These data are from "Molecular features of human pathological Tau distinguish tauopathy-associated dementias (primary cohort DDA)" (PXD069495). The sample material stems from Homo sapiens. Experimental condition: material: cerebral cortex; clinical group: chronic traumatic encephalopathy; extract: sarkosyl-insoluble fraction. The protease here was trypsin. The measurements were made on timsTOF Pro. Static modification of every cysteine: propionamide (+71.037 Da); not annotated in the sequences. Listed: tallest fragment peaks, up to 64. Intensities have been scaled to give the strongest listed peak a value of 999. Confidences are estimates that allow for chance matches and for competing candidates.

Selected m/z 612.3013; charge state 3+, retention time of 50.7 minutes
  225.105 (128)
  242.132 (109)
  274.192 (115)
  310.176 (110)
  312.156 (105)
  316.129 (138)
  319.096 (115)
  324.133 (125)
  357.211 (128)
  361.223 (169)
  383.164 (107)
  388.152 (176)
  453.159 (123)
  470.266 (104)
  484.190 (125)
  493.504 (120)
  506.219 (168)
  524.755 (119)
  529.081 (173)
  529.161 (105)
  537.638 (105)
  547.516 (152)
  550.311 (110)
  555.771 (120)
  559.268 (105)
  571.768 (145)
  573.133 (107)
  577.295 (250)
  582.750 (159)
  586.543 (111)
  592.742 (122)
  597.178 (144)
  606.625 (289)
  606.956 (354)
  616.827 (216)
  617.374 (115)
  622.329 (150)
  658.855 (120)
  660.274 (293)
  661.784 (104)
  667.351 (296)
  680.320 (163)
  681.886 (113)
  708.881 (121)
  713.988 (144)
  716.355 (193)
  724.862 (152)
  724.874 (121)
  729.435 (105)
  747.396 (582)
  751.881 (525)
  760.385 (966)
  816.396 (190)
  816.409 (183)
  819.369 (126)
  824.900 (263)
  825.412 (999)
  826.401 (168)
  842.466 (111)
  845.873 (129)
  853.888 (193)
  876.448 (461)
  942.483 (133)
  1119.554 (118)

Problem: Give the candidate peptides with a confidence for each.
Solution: WEADTLDKEGLSESVR (confidence 0.99)

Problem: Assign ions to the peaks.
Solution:
m/z 274.192: y2
m/z 316.129: b2
m/z 357.211: int LDK
m/z 361.223: y3
m/z 484.190: b4-H2O
m/z 577.295: y5
m/z 606.625: p-NH3+++
m/z 606.956: p-NH3+++ isotope
m/z 616.827: y11++
m/z 667.351: y12++
m/z 716.355: y13-NH3++
m/z 724.862: y13++
m/z 747.396: y7
m/z 751.881: y14-NH3++
m/z 760.385: y14++
m/z 816.396: y15-NH3++
m/z 824.900: y15++
m/z 876.448: y8
m/z 1119.554: y10

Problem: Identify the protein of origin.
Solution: Serine/threonine-protein kinase ULK3 (ULK3, Q6PHR2), residues 451 to 466.

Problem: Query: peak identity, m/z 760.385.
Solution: m/z 760.385 is assigned as y14++, that is, the last 14 residues (ADTLDKEGLSESVR), charge 2+.

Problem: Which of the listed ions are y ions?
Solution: y2, y3, y5, y7, y8, y10, y11, y12, y13, y14 and y15.